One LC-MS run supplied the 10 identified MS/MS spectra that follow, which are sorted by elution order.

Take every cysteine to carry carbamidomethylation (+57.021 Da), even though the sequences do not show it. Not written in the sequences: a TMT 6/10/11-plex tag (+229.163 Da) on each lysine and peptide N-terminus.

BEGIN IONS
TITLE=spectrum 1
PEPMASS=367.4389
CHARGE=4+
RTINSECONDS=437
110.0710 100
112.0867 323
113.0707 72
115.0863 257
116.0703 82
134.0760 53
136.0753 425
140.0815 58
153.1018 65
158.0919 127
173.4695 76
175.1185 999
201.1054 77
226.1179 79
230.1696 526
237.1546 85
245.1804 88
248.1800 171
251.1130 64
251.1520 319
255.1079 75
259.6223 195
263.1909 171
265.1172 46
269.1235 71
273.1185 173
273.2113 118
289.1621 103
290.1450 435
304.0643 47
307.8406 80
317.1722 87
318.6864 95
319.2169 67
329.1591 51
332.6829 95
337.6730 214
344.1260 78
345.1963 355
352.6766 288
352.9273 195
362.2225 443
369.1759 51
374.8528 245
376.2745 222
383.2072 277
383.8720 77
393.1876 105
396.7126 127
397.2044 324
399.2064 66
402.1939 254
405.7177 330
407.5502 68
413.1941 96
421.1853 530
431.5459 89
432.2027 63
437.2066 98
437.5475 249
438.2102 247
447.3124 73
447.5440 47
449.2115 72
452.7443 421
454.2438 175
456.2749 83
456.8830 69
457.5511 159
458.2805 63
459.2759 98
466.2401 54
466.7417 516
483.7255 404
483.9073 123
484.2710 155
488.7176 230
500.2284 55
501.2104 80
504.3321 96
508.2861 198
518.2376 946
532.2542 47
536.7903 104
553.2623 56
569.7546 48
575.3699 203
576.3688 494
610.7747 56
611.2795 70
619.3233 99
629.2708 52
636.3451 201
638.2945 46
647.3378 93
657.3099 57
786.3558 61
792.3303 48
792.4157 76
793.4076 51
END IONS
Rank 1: DRYERPMDR (99%)
Precursor error: -2.3 ppm | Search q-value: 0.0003 | Order taken from the database: none
Annotation: 112.0867 is imm. R-NH3, 136.0753 is imm. Y, 158.0919 is y_1-NH3+, 175.1185 is y_1+, 230.1696 is cleaved tag, 251.1520 is b_2++, 259.6223 is y_4++, 273.1185 is y_2-NH3+, 290.1450 is y_2+, 317.1722 is b_5+++, 329.1591 is y_5-NH3++, 332.6829 is b_3++, 337.6730 is y_5++, 344.1260 is int PMD, 345.1963 is b_1+, 374.8528 is y_8+++, 393.1876 is y_6-H2O++, 397.2044 is b_4++, 402.1939 is y_6++, 421.1853 is y_3+, 431.5459 is b_8+++, 449.2115 is int RYE, 466.7417 is b_5-NH3++, 483.7255 is y_7++, 484.2710 is b_2-NH3+, 500.2284 is y_4-H2O+, 501.2104 is y_4-NH3+, 518.2376 is y_4+, 553.2623 is y_8-NH3++, 647.3378 is b_3-NH3+, 657.3099 is y_5-NH3+, 786.3558 is y_6-NH3+, 793.4076 is b_4+

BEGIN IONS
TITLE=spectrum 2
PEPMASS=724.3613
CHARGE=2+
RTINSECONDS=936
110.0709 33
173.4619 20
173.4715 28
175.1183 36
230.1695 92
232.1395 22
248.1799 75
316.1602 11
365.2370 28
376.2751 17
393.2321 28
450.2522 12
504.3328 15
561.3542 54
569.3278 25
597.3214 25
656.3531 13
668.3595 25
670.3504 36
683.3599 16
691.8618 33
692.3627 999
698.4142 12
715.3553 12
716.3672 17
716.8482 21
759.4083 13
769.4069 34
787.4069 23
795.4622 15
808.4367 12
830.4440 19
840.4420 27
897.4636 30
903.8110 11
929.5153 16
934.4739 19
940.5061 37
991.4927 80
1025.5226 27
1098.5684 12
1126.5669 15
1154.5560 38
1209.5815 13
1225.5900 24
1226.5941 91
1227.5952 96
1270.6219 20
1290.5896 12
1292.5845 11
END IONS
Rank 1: YGFATAGQTM[Oxidation]R (90%)
Precursor error: -3.3 ppm | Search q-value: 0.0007 | Order taken from the database: none
Annotation: 175.1183 is y_1+, 230.1695 is cleaved tag, 365.2370 is a_1+, 393.2321 is b_1+, 450.2522 is b_2+, 569.3278 is a_3+, 597.3214 is b_3+, 668.3595 is b_4+, 692.3627 is p-CH4SO++, 715.3553 is p-H2O++, 716.3672 is y_7-CH4SO+, 769.4069 is b_5+, 787.4069 is y_8-CH4SO+, 840.4420 is b_6+, 897.4636 is b_7+, 934.4739 is y_9-CH4SO+, 991.4927 is y_10-CH4SO+, 1025.5226 is b_8+, 1098.5684 is a_9+, 1126.5669 is b_9+

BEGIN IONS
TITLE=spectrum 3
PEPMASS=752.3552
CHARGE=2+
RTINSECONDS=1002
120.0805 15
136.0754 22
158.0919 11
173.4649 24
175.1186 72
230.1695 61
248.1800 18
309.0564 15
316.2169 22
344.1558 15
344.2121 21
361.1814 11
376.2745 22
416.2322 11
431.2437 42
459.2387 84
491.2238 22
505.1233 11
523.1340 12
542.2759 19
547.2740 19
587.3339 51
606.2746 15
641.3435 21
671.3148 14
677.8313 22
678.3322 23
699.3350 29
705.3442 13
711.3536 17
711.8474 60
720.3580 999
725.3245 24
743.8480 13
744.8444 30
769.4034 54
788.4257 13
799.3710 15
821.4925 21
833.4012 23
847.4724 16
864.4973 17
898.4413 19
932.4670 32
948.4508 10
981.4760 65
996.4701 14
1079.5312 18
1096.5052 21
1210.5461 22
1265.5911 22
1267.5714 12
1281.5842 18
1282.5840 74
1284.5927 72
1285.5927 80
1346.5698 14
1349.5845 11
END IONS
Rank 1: NDM[Oxidation]VQYFGER (99%)
Precursor error: -4.5 ppm | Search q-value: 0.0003 | Order taken from the database: G8-E9
Annotation: 120.0805 is imm. F, 136.0754 is imm. Y, 158.0919 is y_1-NH3+, 175.1186 is y_1+, 230.1695 is cleaved tag, 316.2169 is a_1+, 344.1558 is y_3-NH3+, 344.2121 is b_1+, 361.1814 is y_3+, 431.2437 is a_2+, 459.2387 is b_2+, 491.2238 is y_4-NH3+, 542.2759 is b_3-CH4SO+, 606.2746 is b_3+, 641.3435 is b_4-CH4SO+, 671.3148 is y_5+, 705.3442 is b_4+, 720.3580 is p-CH4SO++, 743.8480 is p-NH3++, 769.4034 is b_5-CH4SO+, 799.3710 is y_6+, 833.4012 is b_5+, 898.4413 is y_7+, 932.4670 is b_6-CH4SO+, 981.4760 is y_8-CH4SO+, 996.4701 is b_6+, 1079.5312 is b_7-CH4SO+, 1096.5052 is y_9-CH4SO+, 1265.5911 is b_9-CH4SO+

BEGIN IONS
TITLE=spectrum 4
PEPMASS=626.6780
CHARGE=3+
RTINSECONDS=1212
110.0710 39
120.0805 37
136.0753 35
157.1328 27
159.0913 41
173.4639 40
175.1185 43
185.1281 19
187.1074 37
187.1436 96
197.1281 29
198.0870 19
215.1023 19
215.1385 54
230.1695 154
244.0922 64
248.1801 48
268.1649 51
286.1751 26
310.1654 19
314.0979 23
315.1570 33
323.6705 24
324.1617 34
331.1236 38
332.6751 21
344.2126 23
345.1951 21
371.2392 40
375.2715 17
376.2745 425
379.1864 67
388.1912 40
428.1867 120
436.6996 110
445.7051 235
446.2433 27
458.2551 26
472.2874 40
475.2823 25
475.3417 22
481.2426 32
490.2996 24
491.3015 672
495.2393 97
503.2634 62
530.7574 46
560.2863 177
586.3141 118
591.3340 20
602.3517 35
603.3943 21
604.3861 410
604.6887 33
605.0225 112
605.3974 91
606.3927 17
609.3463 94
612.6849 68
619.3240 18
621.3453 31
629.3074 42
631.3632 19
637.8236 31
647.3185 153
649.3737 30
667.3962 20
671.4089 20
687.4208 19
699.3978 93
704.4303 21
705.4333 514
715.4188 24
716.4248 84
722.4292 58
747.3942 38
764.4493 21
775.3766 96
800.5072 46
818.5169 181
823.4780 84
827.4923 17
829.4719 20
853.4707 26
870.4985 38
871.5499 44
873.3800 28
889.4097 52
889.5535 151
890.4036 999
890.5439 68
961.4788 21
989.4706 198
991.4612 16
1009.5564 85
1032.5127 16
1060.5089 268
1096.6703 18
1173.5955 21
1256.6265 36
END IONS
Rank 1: DTGGSQDVALTIDK (99%)
Precursor error: -1.4 ppm | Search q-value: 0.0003 | Order taken from the database: none
Annotation: 157.1328 is int AL-CO, 185.1281 is int AL, 187.1074 is int DV-CO, 187.1436 is int LT-CO, 197.1281 is int LT-H2O, 215.1023 is int DV, 215.1385 is int LT, 230.1695 is cleaved tag, 244.0922 is int QD, 268.1649 is int ALT-H2O, 286.1751 is int ALT, 331.1236 is int SQD, 344.2126 is y_4-H2O++, 345.1951 is b_1+, 376.2745 is y_1+, 446.2433 is b_2+, 491.3015 is y_2+, 503.2634 is b_3+, 560.2863 is b_4+, 604.3861 is y_3+, 619.3240 is a_5+, 629.3074 is b_5-H2O+, 647.3185 is b_5+, 687.4208 is y_4-H2O+, 705.4333 is y_4+, 775.3766 is b_6+, 800.5072 is y_5-H2O+, 818.5169 is y_5+, 871.5499 is y_6-H2O+, 873.3800 is b_7-NH3+, 889.5535 is y_6+, 890.4036 is b_7+, 961.4788 is a_8+, 989.4706 is b_8+, 1032.5127 is a_9+, 1060.5089 is b_9+, 1173.5955 is b_10+, 1256.6265 is b_11-H2O+

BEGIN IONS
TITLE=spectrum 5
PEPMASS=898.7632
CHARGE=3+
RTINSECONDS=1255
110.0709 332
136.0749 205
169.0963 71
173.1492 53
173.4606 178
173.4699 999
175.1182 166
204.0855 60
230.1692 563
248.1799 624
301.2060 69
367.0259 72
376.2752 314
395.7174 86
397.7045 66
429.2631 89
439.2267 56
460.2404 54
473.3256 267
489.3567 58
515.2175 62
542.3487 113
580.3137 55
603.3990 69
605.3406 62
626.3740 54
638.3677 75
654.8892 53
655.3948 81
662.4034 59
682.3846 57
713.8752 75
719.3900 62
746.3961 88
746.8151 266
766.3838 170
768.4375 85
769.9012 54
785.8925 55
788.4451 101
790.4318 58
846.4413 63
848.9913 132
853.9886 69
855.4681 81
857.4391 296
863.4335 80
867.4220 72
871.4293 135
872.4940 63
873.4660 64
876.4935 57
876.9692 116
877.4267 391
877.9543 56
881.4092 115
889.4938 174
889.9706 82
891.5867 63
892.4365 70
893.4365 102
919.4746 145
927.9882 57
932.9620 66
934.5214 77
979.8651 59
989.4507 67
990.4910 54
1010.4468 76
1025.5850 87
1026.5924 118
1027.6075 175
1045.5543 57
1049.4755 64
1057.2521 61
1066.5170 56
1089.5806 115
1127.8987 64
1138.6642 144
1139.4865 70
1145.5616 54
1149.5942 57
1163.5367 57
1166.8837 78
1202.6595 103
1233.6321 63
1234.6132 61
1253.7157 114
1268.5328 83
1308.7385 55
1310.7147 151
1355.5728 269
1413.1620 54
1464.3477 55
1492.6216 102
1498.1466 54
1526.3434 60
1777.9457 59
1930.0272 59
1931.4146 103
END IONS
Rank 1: TQM[Oxidation]LAELGLHSEEEDTGQAAYR (99%)
Precursor error: -4.7 ppm | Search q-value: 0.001 | Order taken from the database: T1-L4, L7-G8, T16-Y21
Annotation: 110.0709 is imm. H, 136.0749 is imm. Y, 175.1182 is y_1+, 230.1692 is cleaved tag, 655.3948 is b_4-CH4SO+, 713.8752 is b_11++, 719.3900 is b_4+, 746.8151 is y_13++, 766.3838 is y_7+, 769.9012 is b_12-NH3++, 790.4318 is b_5+, 855.4681 is b_6-CH4SO+, 877.4267 is p-CH4SO+++, 881.4092 is y_8+, 919.4746 is b_6+, 1010.4468 is y_9+, 1025.5850 is b_8-CH4SO+, 1089.5806 is b_8+, 1138.6642 is b_9-CH4SO+, 1139.4865 is y_10+, 1202.6595 is b_9+, 1268.5328 is y_11+, 1355.5728 is y_12+, 1492.6216 is y_13+

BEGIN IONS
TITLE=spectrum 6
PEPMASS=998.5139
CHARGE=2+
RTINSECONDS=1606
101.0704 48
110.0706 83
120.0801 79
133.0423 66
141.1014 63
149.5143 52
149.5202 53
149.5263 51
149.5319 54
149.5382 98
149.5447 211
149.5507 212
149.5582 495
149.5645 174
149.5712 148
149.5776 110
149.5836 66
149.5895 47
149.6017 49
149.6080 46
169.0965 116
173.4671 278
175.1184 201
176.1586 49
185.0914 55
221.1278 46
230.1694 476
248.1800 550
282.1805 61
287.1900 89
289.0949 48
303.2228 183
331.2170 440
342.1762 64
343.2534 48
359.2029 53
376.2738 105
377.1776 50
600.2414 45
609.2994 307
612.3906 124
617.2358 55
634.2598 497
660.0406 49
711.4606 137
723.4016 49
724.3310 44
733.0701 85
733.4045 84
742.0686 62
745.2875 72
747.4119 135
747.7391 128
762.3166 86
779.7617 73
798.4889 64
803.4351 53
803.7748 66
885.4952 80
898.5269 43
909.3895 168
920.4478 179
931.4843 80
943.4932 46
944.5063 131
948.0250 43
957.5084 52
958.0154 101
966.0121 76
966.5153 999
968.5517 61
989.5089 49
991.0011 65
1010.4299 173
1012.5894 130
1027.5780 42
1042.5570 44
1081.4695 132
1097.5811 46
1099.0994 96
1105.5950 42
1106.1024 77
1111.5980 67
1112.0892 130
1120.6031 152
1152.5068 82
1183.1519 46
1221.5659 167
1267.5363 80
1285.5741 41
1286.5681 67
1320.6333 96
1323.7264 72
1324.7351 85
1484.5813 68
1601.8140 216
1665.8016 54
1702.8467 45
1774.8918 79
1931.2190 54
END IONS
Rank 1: TPALVSVDLM[Oxidation]DYSPSR (99%)
Precursor error: -2.7 ppm | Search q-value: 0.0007 | Order taken from the database: P2-L4, V7-D8, L9-M10, Y12-S13, P14-S15
Annotation: 175.1184 is y_1+, 230.1694 is cleaved tag, 303.2228 is a_1+, 331.2170 is b_1+, 342.1762 is y_3-NH3+, 359.2029 is y_3+, 609.2994 is y_5+, 612.3906 is b_4+, 711.4606 is b_5+, 724.3310 is y_6+, 798.4889 is b_6+, 920.4478 is y_8-CH4SO+, 966.5153 is p-CH4SO++, 989.5089 is p-H2O++, 1012.5894 is b_8+, 1081.4695 is y_9-H2O+, 1221.5659 is y_11-CH4SO+, 1285.5741 is y_11+, 1320.6333 is y_12-CH4SO+, 1323.7264 is b_11-CH4SO+, 1324.7351 is b_11-CH4SO+ isotope, 1601.8140 is y_15-CH4SO+, 1665.8016 is y_15+

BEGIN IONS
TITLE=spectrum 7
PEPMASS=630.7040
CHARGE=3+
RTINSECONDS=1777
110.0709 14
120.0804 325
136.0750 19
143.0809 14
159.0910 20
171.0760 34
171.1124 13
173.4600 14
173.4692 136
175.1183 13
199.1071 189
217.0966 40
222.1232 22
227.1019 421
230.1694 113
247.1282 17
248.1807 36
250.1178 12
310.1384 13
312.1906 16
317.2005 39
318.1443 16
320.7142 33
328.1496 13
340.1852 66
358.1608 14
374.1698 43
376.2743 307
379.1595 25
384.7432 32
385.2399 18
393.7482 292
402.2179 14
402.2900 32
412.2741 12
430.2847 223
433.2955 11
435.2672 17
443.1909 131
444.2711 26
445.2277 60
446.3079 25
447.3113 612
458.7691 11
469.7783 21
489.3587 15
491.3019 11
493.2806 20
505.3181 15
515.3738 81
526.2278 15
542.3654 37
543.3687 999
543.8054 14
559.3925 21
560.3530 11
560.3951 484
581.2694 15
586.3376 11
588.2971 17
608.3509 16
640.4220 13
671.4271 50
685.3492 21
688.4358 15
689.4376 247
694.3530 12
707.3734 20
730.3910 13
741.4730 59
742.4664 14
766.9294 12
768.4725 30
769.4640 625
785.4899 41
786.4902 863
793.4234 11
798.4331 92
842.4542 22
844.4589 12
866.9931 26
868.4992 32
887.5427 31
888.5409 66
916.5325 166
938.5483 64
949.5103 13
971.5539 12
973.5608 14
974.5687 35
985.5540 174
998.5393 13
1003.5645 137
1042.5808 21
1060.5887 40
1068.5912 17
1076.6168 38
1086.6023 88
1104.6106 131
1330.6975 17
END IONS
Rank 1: SIIPEFSTPEIAK (99%)
Precursor error: -0.7 ppm | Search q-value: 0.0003 | Order taken from the database: none
Annotation: 120.0804 is imm. F, 171.1124 is int TP-CO, 199.1071 is int TP, 227.1019 is int PE, 230.1694 is cleaved tag, 310.1384 is int TPE-H2O, 317.2005 is b_1+, 328.1496 is int TPE, 340.1852 is int IPE, 374.1698 is int PEF, 376.2743 is y_1+, 384.7432 is y_5-H2O++, 385.2399 is y_5-NH3++, 393.7482 is y_5++, 402.2900 is a_2+, 412.2741 is b_2-H2O+, 430.2847 is b_2+, 435.2672 is y_6-H2O++, 444.2711 is y_6++, 447.3113 is y_2+, 515.3738 is a_3+, 543.3687 is b_3+, 560.3951 is y_3+, 640.4220 is b_4+, 671.4271 is y_4-H2O+, 689.4376 is y_4+, 741.4730 is a_5+, 768.4725 is y_5-H2O+, 769.4640 is b_5+, 786.4902 is y_5+, 887.5427 is y_6+, 888.5409 is a_6+, 916.5325 is b_6+, 974.5687 is y_7+, 985.5540 is b_7-H2O+, 1003.5645 is b_7+, 1076.6168 is a_8+, 1086.6023 is b_8-H2O+, 1104.6106 is b_8+, 1330.6975 is b_10+

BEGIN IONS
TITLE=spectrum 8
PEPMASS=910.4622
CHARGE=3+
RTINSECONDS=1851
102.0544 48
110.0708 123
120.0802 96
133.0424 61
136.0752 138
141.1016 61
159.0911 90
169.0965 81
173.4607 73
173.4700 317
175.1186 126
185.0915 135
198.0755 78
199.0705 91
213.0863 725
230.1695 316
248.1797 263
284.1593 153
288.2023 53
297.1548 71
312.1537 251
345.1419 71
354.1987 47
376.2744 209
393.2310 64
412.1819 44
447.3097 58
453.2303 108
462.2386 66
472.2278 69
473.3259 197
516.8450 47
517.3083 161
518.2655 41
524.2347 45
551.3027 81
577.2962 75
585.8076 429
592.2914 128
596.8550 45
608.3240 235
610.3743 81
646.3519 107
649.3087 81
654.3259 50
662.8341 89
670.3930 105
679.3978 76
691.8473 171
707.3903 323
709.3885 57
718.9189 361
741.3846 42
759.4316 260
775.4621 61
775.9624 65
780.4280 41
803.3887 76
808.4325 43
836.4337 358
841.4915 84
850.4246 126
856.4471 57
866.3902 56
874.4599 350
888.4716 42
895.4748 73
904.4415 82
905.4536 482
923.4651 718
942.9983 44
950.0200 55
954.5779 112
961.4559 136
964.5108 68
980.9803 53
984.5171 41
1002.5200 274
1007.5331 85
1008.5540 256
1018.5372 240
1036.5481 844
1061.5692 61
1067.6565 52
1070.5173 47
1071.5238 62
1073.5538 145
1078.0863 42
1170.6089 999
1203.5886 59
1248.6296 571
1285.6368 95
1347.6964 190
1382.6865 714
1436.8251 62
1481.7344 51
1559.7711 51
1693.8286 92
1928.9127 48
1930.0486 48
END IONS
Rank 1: YGTGVESLPDVPDPAQDLETQLR (99%)
Precursor error: -4.1 ppm | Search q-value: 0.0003 | Order taken from the database: G2-T3, P9-D10, T20-Q21
Annotation: 102.0544 is imm. E, 136.0752 is imm. Y, 141.1016 is int PA-CO, 169.0965 is int PA, 175.1186 is y_1+, 185.0915 is int PD-CO, 213.0863 is int PD, 230.1695 is cleaved tag, 288.2023 is y_2+, 297.1548 is int PAQ, 312.1537 is int PDV, 393.2310 is b_1+, 412.1819 is int DPAQ, 517.3083 is y_4+, 524.2347 is int PDVPD, 551.3027 is b_3+, 577.2962 is y_10-NH3++, 585.8076 is y_10++, 608.3240 is b_4+, 646.3519 is y_5+, 679.3978 is a_5+, 691.8473 is y_12++, 707.3903 is b_5+, 741.3846 is y_13++, 759.4316 is y_6+, 836.4337 is b_6+, 856.4471 is y_7-H2O+, 874.4599 is y_7+, 895.4748 is a_7+, 905.4536 is b_7-H2O+, 923.4651 is b_7+, 984.5171 is y_8-H2O+, 1002.5200 is y_8+, 1008.5540 is a_8+, 1018.5372 is b_8-H2O+, 1036.5481 is b_8+, 1073.5538 is y_9+, 1170.6089 is y_10+, 1248.6296 is b_10+, 1285.6368 is y_11+, 1347.6964 is b_11+, 1382.6865 is y_12+, 1559.7711 is b_13+, 1693.8286 is y_15+

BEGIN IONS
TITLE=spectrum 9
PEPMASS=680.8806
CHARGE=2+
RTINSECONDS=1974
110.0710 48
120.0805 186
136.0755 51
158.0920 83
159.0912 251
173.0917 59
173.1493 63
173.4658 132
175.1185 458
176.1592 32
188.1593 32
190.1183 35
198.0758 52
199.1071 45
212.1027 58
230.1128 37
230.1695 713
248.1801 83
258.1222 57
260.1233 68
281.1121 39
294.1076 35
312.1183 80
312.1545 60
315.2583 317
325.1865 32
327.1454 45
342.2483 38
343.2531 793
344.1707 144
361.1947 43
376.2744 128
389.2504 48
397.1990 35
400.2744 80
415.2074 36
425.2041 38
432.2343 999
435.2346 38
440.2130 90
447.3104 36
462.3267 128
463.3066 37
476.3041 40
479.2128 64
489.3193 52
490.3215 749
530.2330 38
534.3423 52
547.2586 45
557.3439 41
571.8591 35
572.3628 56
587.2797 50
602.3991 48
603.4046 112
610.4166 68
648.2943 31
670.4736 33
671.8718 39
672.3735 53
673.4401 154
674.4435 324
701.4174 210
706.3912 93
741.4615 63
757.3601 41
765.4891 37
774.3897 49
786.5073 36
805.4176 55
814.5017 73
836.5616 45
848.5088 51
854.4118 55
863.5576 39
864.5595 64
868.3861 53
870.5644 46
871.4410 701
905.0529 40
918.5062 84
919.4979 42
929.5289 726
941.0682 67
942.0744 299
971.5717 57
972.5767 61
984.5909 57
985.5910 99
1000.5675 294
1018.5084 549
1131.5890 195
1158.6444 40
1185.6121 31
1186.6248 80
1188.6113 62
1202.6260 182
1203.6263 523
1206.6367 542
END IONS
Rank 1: LFPNLDAWR (99%)
Precursor error: -2.6 ppm | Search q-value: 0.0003 | Order taken from the database: none
Annotation: 120.0805 is imm. F, 158.0920 is y_1-NH3+, 159.0912 is imm. W, 175.1185 is y_1+, 212.1027 is int PN, 230.1695 is cleaved tag, 258.1222 is int AW, 315.2583 is a_1+, 325.1865 is int PNL, 343.2531 is b_1+, 344.1707 is y_2-NH3+, 361.1947 is y_2+, 415.2074 is y_3-NH3+, 432.2343 is y_3+, 440.2130 is int PNLD, 462.3267 is a_2+, 490.3215 is b_2+, 530.2330 is y_4-NH3+, 547.2586 is y_4+, 671.8718 is p-H2O++, 672.3735 is p-NH3++, 701.4174 is b_4+, 757.3601 is y_6-NH3+, 774.3897 is y_6+, 786.5073 is a_5+, 814.5017 is b_5+, 854.4118 is y_7-NH3+, 871.4410 is y_7+, 929.5289 is b_6+, 1000.5675 is b_7+, 1018.5084 is y_8+

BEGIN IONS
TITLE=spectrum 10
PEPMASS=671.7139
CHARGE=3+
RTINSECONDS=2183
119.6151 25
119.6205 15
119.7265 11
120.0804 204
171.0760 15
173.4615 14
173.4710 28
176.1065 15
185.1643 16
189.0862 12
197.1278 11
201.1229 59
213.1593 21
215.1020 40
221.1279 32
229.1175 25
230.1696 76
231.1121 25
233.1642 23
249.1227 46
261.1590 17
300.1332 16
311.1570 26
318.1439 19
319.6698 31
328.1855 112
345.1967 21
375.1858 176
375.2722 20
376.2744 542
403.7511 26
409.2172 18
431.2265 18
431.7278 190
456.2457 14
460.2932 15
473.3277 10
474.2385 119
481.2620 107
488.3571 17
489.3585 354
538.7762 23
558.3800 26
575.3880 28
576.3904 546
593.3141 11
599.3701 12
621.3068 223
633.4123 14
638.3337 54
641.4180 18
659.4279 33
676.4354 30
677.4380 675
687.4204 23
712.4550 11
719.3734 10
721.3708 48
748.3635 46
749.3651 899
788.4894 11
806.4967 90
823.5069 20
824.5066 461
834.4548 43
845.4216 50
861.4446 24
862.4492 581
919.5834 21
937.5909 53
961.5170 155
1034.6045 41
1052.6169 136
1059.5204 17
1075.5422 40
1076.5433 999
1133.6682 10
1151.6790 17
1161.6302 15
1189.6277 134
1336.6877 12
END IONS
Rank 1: DEFQLVDIFTSLK (99%)
Precursor error: -1.8 ppm | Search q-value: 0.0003 | Order taken from the database: none
Annotation: 120.0804 is imm. F, 171.0760 is int TS-H2O, 185.1643 is int LV-CO, 189.0862 is int TS, 201.1229 is int SL, 213.1593 is int LV, 215.1020 is int VD, 221.1279 is int FT-CO, 229.1175 is int DI, 230.1696 is cleaved tag, 231.1121 is int FT-H2O, 233.1642 is int IF-CO, 249.1227 is int FT, 261.1590 is int IF, 328.1855 is int LVD, 345.1967 is b_1+, 376.2744 is y_1+, 403.7511 is y_5-H2O++, 456.2457 is int QLVD, 460.2932 is y_6-H2O++, 474.2385 is b_2+, 489.3585 is y_2+, 558.3800 is y_3-H2O+, 576.3904 is y_3+, 593.3141 is a_3+, 621.3068 is b_3+, 659.4279 is y_4-H2O+, 677.4380 is y_4+, 721.3708 is a_4+, 749.3651 is b_4+, 806.4967 is y_5-H2O+, 824.5066 is y_5+, 834.4548 is a_5+, 845.4216 is b_5-NH3+, 862.4492 is b_5+, 919.5834 is y_6-H2O+, 937.5909 is y_6+, 961.5170 is b_6+, 1034.6045 is y_7-H2O+, 1052.6169 is y_7+, 1059.5204 is b_7-NH3+, 1076.5433 is b_7+, 1133.6682 is y_8-H2O+, 1151.6790 is y_8+, 1161.6302 is a_8+, 1189.6277 is b_8+, 1336.6877 is b_9+

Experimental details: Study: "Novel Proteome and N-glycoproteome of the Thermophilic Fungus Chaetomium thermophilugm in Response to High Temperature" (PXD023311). Species: Thermochaetoides thermophila. Conditions of this sample: strain: CGMCC 3.17990; material: mycelium; medium: CCM medium; time: 3 days growth; temperature: 30, 50 and 55 °C mixed in one TMT set; fraction: 8. For digestion, trypsin was used. Setup: Q Exactive Plus, HCD.